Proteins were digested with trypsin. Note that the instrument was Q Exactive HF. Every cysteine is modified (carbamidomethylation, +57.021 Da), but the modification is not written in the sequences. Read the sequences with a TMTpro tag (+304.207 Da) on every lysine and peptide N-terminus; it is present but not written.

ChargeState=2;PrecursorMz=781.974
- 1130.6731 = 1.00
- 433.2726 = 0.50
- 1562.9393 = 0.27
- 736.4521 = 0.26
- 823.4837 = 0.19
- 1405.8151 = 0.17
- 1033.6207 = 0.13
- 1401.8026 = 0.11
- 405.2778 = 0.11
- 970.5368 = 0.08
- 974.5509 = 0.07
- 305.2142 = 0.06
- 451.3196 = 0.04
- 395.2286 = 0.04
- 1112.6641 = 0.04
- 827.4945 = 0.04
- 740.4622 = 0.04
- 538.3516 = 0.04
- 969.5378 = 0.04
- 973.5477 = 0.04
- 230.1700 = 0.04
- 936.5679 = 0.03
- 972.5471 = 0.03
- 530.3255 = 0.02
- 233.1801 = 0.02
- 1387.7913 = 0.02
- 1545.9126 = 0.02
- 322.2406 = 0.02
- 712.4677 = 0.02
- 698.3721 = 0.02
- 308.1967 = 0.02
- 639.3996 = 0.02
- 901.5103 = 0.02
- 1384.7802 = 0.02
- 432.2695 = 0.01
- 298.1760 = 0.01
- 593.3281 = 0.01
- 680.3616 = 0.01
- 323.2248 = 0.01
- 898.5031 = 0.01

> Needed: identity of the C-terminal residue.
The residue is lysine (K).

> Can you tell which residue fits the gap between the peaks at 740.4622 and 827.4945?
Difference 87.0323, in line with serine (S) (residue mass 87.0320).

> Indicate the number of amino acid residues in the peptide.
It contains 9 residues.

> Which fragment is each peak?
y1 +K (451.3196) | y2 +S (538.3516) | y3 +T (639.3996) | y4 +P (736.4521) | y5 +S (823.4837) | y6 +I (936.5679) | y7 +P (1033.6207) | y8 +P (1130.6731) | b1 +Q (433.2726) | b2 +P (530.3255) | b4 +PI (740.4622) | b5 +S (827.4945) | y8-H2O (1112.6641) | a1 (405.2778) | a4 (712.4677) | prec (1562.9393) | int(PIS) (298.1760) | int(PPI) (308.1967) | int(PPIS) (395.2286) | int(PPISPT) (593.3281) | tag ion (305.2142)

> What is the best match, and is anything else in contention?
QPPISPTSK
ID confidence: very strong, 99%
Also possible: none close